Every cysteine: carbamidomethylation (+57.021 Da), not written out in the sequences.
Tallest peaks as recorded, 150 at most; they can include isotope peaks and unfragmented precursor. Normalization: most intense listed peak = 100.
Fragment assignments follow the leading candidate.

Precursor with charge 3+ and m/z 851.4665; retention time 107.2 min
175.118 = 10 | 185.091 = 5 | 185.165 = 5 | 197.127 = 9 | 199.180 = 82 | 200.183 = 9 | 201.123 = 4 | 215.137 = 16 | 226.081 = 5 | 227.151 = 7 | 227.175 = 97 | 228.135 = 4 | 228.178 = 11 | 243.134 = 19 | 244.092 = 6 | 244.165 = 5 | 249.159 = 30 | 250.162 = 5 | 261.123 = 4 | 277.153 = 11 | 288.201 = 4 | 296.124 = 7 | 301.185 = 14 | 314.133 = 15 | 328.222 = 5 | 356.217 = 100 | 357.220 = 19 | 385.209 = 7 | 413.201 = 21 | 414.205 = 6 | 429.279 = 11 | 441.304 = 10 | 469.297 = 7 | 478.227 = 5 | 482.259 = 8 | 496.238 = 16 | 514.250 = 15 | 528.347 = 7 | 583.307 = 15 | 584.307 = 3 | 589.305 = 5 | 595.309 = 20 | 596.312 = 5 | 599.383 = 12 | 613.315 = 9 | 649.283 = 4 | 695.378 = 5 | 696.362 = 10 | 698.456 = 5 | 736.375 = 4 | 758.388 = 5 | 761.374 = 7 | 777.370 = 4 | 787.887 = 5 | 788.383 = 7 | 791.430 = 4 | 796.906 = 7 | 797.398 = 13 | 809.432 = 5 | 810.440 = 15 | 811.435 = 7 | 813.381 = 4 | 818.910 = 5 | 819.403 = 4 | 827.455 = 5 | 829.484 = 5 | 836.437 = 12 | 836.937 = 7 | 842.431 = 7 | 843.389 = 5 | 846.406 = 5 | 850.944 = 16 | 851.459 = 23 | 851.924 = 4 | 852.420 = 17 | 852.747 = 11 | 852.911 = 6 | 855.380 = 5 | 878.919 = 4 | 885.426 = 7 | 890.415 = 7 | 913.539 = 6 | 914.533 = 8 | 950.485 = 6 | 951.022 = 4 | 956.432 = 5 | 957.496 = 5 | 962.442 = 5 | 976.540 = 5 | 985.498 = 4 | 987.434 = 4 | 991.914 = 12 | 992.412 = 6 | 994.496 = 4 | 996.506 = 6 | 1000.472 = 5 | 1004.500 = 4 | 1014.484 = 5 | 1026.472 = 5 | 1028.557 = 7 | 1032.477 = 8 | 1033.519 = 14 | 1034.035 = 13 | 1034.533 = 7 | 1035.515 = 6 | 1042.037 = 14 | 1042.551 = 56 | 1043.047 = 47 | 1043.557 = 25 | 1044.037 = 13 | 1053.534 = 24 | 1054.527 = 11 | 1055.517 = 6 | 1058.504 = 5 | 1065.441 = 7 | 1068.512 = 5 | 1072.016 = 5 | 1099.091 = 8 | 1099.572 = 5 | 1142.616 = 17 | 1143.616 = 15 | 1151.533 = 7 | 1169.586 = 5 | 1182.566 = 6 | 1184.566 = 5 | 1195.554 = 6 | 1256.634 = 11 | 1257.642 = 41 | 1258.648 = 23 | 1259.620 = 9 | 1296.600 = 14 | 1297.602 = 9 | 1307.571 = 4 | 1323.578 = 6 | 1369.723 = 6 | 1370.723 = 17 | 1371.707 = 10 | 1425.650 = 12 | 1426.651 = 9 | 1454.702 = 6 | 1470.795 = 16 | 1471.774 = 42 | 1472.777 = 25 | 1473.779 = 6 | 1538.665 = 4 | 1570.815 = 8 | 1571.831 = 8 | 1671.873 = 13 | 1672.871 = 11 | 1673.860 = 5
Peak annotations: y2 +PK 244.165; y3 +G 301.185; y4 +K 429.279; y5 +V 528.347; y6 +A 599.383; y7 +V 698.456; y9 +NT 913.539; y10 +D 1028.557; y11 +N 1142.616; y12 +N[+0.9840] 1257.642; y13 +L 1370.723; y14 +T 1471.774; y14++ 736.375; y15 +V 1570.815; y16 +T 1671.873; y16++ 836.437; y18++ +EV 950.485; y20++ +PS 1042.551; y21++ +I 1099.091; b2 +LL 227.175; b3 +E 356.217; b4 +I 469.297; y16-H2O++ 827.455; y19-NH3++ 985.498; y20-H2O++ 1033.519; y20-NH3++ 1034.035; a2 199.180; a3 328.222; a4 441.304; parent+++ 851.459; internal PS 185.091; internal TL-H2O 197.127; internal VT 201.123; internal TL 215.137; internal LE 243.134; internal PSE-H2O 296.124; internal PSE 314.133; internal PSEV 413.201; internal PSEVT 514.250; internal PSEVTV 613.315; a2 isotope 200.183; b2 isotope 228.178; b3 isotope 357.220; internal PSEV isotope 414.205; y16++ isotope 836.937; y20-NH3++ isotope 1034.533; y20++ isotope 1043.047; y20++ 2nd isotope 1043.557; y11 isotope 1143.616; y12 isotope 1258.648; y14 isotope 1472.777; y14 2nd isotope 1473.779; y15 isotope 1571.831; y16 isotope 1672.871
Suggested sequence: LLEIPSEVTVTLN[+0.9840]NDNTVAVKGPK (good, 95%)
Mods: deamidation on N13 | Theoretical neutral mass: 2551.3745 Da | Precursor error: +1.2 ppm | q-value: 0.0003 | Protein: Large ribosomal subunit protein uL6 (rplF, A0ABM5M3Q7) | Protein positions: 8-31 | Residues whose order the peaks leave open: P5-S6, E7-V8, N16-T17, P23-K24

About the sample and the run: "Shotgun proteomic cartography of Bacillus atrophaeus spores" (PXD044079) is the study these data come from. This sample is of Bacillus atrophaeus ATCC 9372 origin. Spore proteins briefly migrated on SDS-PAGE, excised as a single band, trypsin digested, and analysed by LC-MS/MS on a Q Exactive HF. Digestion protease: trypsin. Instrument of acquisition: Q Exactive HF.